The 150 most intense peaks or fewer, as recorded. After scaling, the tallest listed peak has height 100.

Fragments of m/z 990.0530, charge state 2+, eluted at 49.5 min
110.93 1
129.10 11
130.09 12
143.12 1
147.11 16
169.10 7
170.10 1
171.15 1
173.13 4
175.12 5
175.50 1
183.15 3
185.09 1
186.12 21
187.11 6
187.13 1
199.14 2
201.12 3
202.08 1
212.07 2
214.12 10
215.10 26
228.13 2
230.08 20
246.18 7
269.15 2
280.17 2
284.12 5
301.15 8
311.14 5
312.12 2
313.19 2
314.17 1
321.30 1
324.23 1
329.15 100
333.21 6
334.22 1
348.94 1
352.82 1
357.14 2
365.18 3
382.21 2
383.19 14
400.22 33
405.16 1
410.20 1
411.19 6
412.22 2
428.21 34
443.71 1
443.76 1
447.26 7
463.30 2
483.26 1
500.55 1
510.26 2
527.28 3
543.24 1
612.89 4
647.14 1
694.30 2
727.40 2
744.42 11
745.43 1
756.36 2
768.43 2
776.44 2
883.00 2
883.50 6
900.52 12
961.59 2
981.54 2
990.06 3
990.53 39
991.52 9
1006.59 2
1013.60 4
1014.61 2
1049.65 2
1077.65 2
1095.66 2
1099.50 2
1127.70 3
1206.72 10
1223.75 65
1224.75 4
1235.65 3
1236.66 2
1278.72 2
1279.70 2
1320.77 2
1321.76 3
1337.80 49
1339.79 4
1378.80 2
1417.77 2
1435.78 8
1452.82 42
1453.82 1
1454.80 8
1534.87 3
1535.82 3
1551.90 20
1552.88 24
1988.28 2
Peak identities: y_1 +K = 147.11, y_2 +V = 246.18, y_3 +S = 333.21, y_4 +N = 447.26, y_7 +PSL = 744.42, y_8 +R = 900.52, y_9 +L = 1013.60, y_11 +PI = 1223.75, y_12 +N = 1337.80, y_13 +D = 1452.82, y_14 +V = 1551.90, y_14^2+ = 776.44, y_16^2+ +NV = 883.00, b_2 +VD = 215.10, b_3 +N = 329.15, b_4 +V = 428.21, b_5 +V = 527.28, b_7 +DN = 756.36, y_1-18 = 129.10, y_1-17 = 130.09, y_7-17 = 727.40, y_8-17 = 883.50, y_11-17 = 1206.72, y_12-17 = 1320.77, y_13-17 = 1435.78, y_14-17 = 1534.87, b_3-18 = 311.14, b_3-17 = 312.12, b_4-18 = 410.20, b_4-17 = 411.19, b_5-17 = 510.26, a_2 = 187.11, a_3 = 301.15, a_4 = 400.22, precursor-17^2+ = 981.54, precursor^2+ = 990.06, int(VV-28) = 171.15, int(SL-28) = 173.13, int(PS) = 185.09, int(NV-28) = 186.12, int(VV) = 199.14, int(SL) = 201.12, int(NS) = 202.08, int(NV) = 214.12, int(LN) = 228.13, int(DN) = 230.08, int(NVV) = 313.19, int(VVD) = 314.17, int(PIL) = 324.23, int(PSLN) = 412.22, int(NV-28) isotope = 187.13, y_3 isotope = 334.22, y_7 isotope = 745.43, y_9 isotope = 1014.61, y_11 isotope = 1224.75, y_13 isotope = 1453.82
Match: VDNVVDNPILRPSLNSVK (0.99)
PTMs: none; Chemical formula: C86H147N25O28; Monoisotopic mass: 1978.0847 Da; Precursor mass error: +3.4 ppm; Matched intensity: 76%; Bond coverage: 13 of 17; Source protein: 4-hydroxybutyryl-CoA dehydratase/vinylacetyl-CoA-Delta-isomerase (HMPREF9195_01869, A0AA87NQI7); Protein positions: 27-44; Precursor neutral mass: 1978.091 Da

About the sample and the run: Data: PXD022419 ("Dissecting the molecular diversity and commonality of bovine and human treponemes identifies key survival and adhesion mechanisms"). Conditions of this sample: material: cell pellet. The digest was prepared with trypsin. The instrument in this experiment was Q Exactive.